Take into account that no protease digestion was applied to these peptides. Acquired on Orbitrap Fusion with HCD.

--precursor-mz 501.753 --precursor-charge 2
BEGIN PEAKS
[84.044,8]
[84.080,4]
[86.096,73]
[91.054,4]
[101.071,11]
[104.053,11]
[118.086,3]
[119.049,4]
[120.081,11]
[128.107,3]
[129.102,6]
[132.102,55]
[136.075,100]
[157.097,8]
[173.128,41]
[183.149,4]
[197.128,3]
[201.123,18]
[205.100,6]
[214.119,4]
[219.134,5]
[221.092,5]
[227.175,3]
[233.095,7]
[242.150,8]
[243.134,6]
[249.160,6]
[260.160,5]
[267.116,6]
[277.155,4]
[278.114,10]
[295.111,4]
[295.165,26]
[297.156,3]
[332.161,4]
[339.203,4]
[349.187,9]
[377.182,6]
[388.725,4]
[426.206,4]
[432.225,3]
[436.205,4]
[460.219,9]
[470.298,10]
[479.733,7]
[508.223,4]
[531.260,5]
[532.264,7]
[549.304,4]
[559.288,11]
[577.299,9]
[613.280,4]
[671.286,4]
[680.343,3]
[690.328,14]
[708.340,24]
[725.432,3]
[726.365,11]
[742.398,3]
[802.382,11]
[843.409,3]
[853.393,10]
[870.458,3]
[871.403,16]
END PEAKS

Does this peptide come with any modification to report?
No modification to report.

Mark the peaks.
132.102  y1 +I
295.165  y2 +Y
426.206  y3 +M
802.382  y7
201.123  b2 +TV
577.299  b6
708.340  b7 +M
871.403  b8 +Y
277.155  y2-H2O
460.219  b5-H2O
559.288  b6-H2O
690.328  b7-H2O
853.393  b8-H2O
173.128  a2
549.304  a6
680.343  a7
843.409  a8
129.102  int GV-CO
157.097  int GV
214.119  int GGV
221.092  int YG
267.116  int MY-CO
278.114  int YGG
295.111  int MY
377.182  int VYGG
86.096  L/I immonium
104.053  M immonium
136.075  Y immonium

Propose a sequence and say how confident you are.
{"TVYGGVMYI": "99%"}

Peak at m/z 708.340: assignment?
The m/z 708.340 peak is b7, meaning the first 7 residues (TVYGGVM), charge 1+.

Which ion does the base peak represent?
m/z 136.075, ion Y immonium, the immonium ion of tyrosine.

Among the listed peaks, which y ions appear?
y1, y2, y3 and y7.

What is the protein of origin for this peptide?
Kelch-like protein 13 (KLHL13, Q9P2N7), residues 484 to 492.